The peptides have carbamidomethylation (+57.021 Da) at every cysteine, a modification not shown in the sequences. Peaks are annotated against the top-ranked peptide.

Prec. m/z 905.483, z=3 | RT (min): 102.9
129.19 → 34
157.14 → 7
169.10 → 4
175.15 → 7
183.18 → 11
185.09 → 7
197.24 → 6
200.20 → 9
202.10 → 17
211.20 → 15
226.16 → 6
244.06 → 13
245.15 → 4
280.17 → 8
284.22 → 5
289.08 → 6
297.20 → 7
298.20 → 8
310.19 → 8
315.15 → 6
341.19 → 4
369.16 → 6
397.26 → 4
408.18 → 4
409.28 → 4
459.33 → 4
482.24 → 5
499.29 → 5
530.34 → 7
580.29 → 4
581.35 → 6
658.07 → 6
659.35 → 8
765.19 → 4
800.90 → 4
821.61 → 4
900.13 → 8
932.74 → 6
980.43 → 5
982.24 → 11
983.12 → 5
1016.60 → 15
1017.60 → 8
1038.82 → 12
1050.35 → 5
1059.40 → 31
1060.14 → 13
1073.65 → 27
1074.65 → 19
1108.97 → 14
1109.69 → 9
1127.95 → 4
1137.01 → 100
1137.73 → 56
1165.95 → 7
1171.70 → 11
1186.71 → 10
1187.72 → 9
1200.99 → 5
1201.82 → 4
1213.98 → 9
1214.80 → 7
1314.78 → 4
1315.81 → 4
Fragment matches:
* 157.14 = y(1)-18
* 175.15 = y(1)
* 185.09 = b(2)-17
* 202.10 = b(2)
* 289.08 = b(3)
* 369.16 = b(4)-17
* 459.33 = y(4)
* 482.24 = b(5)-17
* 499.29 = b(5)
* 530.34 = y(5)
* 580.29 = b(6)-18
* 581.35 = b(6)-17
* 658.07 = y(12)^2+
* 659.35 = y(6)
* 1016.60 = y(9)
* 1017.60 = y(9) isotope
* 1059.40 = y(20)^2+
* 1073.65 = y(10)
* 1074.65 = y(10) isotope
* 1108.97 = y(21)^2+
* 1186.71 = y(11)
* 1187.72 = y(11) isotope
* 1213.98 = y(23)^2+
* 1314.78 = y(12)
* 1315.81 = y(12) isotope
Shortlist:
* SNSPLVGTSTEIVDKLGPFIEAGVQR - 99%
Modified residues: none
Calculated mass: 2713.4287 Da
Protein match: Monooxygenase (MSMEG_0702, A0QQC1)
Observed mass: 2713.427 Da
Order not shown by the fragments: S1-N2, P4-L5, G7-D14, P18-I20, G23-Q25

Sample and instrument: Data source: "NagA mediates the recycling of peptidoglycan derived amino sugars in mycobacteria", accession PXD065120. Sample species: Mycolicibacterium smegmatis. Conditions of this sample: material: whole cells; medium: Middlebrook 7H9; time: mid-exponential phase (OD600 0.8); genotype: wild type. Protein digestion was performed with trypsin. Data were collected on Orbitrap Fusion. The fragment scans are low resolution (about ±0.5 m/z).